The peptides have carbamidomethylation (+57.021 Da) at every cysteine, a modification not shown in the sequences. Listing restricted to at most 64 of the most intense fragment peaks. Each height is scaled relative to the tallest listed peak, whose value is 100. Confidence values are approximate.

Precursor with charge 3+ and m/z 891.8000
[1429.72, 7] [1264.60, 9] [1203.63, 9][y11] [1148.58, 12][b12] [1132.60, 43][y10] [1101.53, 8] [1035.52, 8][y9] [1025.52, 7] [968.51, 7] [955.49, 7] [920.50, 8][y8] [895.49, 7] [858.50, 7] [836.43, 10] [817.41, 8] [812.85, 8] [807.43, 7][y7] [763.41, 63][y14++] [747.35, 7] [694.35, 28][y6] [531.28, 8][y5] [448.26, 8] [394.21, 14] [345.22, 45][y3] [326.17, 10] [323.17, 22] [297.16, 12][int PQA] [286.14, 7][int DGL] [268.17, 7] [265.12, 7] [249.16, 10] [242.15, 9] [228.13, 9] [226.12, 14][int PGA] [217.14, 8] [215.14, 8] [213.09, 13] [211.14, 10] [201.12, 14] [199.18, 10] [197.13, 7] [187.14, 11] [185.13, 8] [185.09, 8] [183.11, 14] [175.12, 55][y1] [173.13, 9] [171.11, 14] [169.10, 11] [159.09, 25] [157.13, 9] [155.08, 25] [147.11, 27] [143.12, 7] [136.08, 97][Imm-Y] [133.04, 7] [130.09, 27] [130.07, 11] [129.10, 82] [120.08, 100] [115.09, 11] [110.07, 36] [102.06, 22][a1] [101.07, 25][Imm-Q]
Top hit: EPPGLTQLSPGAPPQAPDLLYADGLR
Certainty: 90%
Elemental formula: C120H189N31O38 | Precursor error: -1.1 ppm | Backbone bonds with an ion: 10 of 25 | Source protein: Prolyl 3-hydroxylase 3 (P3H3, Q8IVL6) | Taxon: Homo sapiens | Neutral mass: 2672.378 Da | Stretches of unproven order: E1-A12, P13-Q15, A22-D23, G24-L25

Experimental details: organism=Homo sapiens. Sample conditions: strain: HUVEC (primary human umbilical vein endothelial cells); material: endothelial cells; treatment: interleukin 1-beta; extract: nuclear protein fraction; method: label-free DDA, Q Exactive. The peptide ions were fragmented by HCD.